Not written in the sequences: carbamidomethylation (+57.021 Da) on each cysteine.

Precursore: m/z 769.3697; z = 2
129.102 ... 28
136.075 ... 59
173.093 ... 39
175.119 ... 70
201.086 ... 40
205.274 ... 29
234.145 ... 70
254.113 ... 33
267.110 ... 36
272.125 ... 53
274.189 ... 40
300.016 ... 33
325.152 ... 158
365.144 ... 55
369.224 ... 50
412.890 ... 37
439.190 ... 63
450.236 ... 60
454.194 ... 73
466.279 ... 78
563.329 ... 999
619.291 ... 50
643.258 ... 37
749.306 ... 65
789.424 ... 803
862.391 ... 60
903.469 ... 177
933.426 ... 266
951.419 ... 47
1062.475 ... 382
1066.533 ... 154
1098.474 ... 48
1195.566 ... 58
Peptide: EAAAQ(+0.98)YNPEPPPPR (99%)
Modifications: deamidation on Q5
Mass error: +2.6 ppm
Protein: Calpain small subunit 1 (CAPNS1, P04632)
Location: 71-84
Species: Homo sapiens
Observed mass: 1536.725 Da
Fragment matches:
129.102 ... 28 <unknown>
136.075 ... 59 <immonium Y>
173.093 ... 39 <a2>
175.119 ... 70 <y1>
201.086 ... 40 <b2>
205.274 ... 29 <unknown>
234.145 ... 70 <unknown>
254.113 ... 33 <b3-H2O>
267.110 ... 36 <unknown>
272.125 ... 53 <b3>
274.189 ... 40 <unknown>
300.016 ... 33 <unknown>
325.152 ... 158 <b4-H2O>
365.144 ... 55 <unknown>
369.224 ... 50 <y3>
412.890 ... 37 <unknown>
439.190 ... 63 <unknown>
450.236 ... 60 <unknown>
454.194 ... 73 <b5-H2O>
466.279 ... 78 <y4>
563.329 ... 999 <y5>
619.291 ... 50 <unknown>
643.258 ... 37 <unknown>
749.306 ... 65 <b7>
789.424 ... 803 <y7>
862.391 ... 60 <unknown>
903.469 ... 177 <y8>
933.426 ... 266 <unknown>
951.419 ... 47 <unknown>
1062.475 ... 382 <unknown>
1066.533 ... 154 <y9>
1098.474 ... 48 <unknown>
1195.566 ... 58 <y10>

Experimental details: Sample species: Homo sapiens. The experiment used HCD for fragmentation.